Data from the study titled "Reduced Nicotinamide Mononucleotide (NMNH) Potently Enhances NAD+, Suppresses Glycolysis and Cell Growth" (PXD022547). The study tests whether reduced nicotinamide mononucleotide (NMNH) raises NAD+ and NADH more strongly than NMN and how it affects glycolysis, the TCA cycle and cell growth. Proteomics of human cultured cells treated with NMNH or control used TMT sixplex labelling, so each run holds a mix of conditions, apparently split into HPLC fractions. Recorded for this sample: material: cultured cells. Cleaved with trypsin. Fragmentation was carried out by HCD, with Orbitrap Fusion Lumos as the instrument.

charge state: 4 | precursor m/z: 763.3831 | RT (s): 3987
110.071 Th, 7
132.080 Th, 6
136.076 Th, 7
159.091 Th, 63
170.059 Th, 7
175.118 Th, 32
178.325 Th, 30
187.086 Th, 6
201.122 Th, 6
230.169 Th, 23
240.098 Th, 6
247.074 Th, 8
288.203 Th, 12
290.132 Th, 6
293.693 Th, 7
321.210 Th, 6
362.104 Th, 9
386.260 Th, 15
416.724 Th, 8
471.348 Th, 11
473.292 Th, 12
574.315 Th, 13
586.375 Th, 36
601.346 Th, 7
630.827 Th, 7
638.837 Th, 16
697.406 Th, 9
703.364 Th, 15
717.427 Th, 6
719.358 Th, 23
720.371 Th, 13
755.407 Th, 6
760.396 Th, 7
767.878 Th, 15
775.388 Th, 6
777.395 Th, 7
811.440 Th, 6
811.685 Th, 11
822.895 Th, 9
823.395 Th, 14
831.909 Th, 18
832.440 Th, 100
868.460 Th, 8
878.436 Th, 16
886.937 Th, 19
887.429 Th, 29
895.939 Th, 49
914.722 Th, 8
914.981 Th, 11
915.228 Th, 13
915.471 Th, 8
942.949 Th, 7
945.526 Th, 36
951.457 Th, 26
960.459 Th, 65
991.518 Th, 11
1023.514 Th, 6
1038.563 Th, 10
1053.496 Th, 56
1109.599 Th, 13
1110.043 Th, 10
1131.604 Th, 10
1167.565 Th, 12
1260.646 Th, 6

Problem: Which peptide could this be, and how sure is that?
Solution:
* IK(tmt)DMDLWEQQEEERITTMQLER (confidence 99%)

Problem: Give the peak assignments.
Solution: 159.09 [imm. W]; 175.12 [y1]; 230.17 [intact tag]; 247.07 [internal-DM]; 293.69 [b3++]; 362.10 [internal-DMD]; 416.72 [b5++]; 471.35 [b2]; 473.29 [internal-K(tmt)D]; 574.32 [y9++]; 586.38 [b3]; 630.83 [b8++]; 638.84 [y10++]; 703.36 [y11++]; 719.36 [internal-K(tmt)DMD]; 767.88 [y12++]; 777.40 [y6]; 822.90 [y13-H2O++]; 823.40 [b11++]; 831.91 [y13++]; 832.44 [b5]; 878.44 [y7]; 886.94 [y14-H2O++]; 887.43 [y14-NH3++]; 895.94 [y14++]; 945.53 [b6]; 951.46 [y15-H2O++]; 960.46 [y15++]; 991.52 [y8]; 1053.50 [y16++]; 1110.04 [y17++]; 1131.60 [b7]; 1167.57 [y18++]; 1260.65 [b8]

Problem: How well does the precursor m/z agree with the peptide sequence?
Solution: The deviation from the calculated m/z of 763.3836 is -0.6 ppm.

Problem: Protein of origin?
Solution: Eukaryotic translation initiation factor 3 subunit A (EIF3A, Q14152), residues 719 to 740.

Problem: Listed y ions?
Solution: y1, y6, y7, y8, y9, y10, y11, y12, y13, y14, y15, y16, y17 and y18.

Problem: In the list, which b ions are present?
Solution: b2, b3, b5, b6, b7, b8 and b11.